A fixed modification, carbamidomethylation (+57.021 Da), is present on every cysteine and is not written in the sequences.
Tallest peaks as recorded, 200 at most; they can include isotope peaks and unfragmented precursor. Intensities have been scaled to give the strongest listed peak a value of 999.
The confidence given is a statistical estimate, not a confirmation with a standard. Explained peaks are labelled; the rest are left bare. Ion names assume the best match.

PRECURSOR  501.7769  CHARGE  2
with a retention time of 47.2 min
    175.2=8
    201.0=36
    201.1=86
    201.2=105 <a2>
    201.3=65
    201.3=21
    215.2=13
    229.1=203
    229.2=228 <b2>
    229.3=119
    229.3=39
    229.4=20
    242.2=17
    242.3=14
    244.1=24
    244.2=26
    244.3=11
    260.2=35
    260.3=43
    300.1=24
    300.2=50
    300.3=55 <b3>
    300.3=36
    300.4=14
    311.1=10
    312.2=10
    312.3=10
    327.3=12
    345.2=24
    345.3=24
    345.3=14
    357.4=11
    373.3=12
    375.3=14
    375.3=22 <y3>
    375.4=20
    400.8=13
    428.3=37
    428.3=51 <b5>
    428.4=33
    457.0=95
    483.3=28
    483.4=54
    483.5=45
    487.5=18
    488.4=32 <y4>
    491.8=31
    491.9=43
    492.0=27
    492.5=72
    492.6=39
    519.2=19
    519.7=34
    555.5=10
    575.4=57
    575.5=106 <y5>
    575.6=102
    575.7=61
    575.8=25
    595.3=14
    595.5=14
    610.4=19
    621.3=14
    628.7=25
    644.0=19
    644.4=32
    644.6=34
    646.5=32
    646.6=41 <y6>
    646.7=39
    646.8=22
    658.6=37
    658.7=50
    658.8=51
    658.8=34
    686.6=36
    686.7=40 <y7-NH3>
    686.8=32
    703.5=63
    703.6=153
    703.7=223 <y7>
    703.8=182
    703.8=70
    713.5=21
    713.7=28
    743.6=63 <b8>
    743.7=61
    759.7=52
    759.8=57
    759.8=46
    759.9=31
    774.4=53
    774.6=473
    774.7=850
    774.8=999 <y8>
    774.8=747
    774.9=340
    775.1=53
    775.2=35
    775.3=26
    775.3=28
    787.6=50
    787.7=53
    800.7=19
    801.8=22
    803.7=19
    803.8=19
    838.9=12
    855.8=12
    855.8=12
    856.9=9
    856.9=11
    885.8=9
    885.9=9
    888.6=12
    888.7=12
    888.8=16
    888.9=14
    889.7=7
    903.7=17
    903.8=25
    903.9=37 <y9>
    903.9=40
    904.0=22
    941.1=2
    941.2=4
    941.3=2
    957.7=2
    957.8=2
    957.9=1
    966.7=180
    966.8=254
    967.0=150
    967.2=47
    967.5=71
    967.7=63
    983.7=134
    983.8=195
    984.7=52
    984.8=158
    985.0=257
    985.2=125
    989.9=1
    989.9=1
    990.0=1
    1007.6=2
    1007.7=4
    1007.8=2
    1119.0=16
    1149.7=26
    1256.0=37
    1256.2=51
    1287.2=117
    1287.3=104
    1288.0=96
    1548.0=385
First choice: VEAGASIDLK 0.90
Modifications: none | Calculated mass: 1001.5393 Da | Protein: Large ribosomal subunit protein bL12 (rplL, Q6MRX7) | Protein positions: 113-122 | Observed mass: 1001.539 Da | Order not fixed by the main ion series: L9-K10

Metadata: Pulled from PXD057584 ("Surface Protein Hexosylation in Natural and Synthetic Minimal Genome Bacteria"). Organisms in this study: Mycoplasmoides genitalium G37 and Mycoplasma mycoides subsp. capri str. GM12. The sample was digested using trypsin. Acquisition instrument: LTQ Orbitrap Velos Pro. Fragment m/z values are accurate only to about 0.5.